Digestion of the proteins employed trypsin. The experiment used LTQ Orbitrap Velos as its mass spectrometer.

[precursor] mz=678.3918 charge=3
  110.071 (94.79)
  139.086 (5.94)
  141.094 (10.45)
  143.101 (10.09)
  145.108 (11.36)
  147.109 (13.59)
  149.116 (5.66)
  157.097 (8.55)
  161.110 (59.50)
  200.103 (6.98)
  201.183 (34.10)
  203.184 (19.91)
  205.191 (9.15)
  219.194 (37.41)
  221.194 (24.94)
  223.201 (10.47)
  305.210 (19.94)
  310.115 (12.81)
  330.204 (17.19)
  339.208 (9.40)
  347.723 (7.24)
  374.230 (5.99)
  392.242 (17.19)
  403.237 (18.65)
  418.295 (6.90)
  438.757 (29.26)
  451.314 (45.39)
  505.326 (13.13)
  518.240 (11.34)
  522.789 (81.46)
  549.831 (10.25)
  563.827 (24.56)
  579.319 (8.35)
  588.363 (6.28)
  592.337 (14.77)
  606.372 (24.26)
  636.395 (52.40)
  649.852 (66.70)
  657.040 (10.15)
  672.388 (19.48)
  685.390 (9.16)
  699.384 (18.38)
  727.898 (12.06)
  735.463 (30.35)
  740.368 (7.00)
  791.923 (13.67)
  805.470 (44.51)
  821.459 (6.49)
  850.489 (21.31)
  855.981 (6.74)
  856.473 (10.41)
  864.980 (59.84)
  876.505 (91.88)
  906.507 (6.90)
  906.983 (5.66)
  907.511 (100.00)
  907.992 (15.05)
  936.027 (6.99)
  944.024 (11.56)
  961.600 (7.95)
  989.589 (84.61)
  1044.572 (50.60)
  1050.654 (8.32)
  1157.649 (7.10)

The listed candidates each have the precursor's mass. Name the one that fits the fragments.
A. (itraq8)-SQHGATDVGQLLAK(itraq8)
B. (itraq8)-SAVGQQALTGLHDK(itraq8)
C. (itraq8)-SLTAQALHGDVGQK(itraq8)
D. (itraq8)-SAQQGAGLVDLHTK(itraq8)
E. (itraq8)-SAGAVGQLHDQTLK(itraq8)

Final answer: C, (itraq8)-SLTAQALHGDVGQK(itraq8). Series b and y, matched ions: 4 for A, 4 for B, 21 for C, 4 for D and 5 for E.

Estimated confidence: 99%
Fragment assignments: 451.314 y1, 636.395 y3, 735.463 y4, 850.489 y5, 907.511 y6, 1044.572 y7, 522.789 y7^2+, 1157.649 y8, 821.459 y13^2+, 392.242 b1, 505.326 b2, 606.372 b3, 805.470 b5, 876.505 b6, 989.589 b7, 563.827 b8^2+, 592.337 b9^2+, 649.852 b10^2+, 699.384 b11^2+, 727.898 b12^2+, 791.923 b13^2+, 588.363 b3-18, 961.600 a7, 672.388 p-18^3+, 157.097 int. VG, 200.103 int. AQ, 310.115 int. HGD, 110.071 imm. H, 305.210 intact tag